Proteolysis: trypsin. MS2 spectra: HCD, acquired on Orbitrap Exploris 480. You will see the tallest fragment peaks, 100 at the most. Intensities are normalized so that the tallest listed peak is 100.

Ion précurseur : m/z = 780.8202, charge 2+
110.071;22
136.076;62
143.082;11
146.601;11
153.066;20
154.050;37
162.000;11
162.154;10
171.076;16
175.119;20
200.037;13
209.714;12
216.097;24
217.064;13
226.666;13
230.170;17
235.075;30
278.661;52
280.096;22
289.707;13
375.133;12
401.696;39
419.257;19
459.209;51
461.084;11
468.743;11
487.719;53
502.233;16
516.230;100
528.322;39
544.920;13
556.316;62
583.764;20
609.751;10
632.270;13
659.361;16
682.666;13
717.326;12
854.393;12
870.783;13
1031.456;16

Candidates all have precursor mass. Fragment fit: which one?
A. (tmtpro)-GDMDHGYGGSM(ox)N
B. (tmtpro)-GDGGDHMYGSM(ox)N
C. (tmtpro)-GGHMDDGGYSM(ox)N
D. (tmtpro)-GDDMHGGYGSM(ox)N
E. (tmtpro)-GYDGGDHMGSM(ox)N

C
Matching the b and y ions to the spectrum gives 2 for A, 2 for B, 7 for C, 3 for D and 1 for E.

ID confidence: 0.99
Ion assignments: y2 +M(ox)N (280.096) | b2 +(tmtpro)-GG (419.257) | b3 +H (556.316) | b6 2+ +MDD (459.209) | b7 2+ +G (487.719) | b8 +G (1031.456) | b8 2+ (516.230) | y2-CH4SO (216.097) | b10-H2O 2+ (632.270) | a3 (528.322) | int SM(ox)-H2O (217.064) | int SM(ox) (235.075) | immonium H (110.071) | immonium Y (136.076)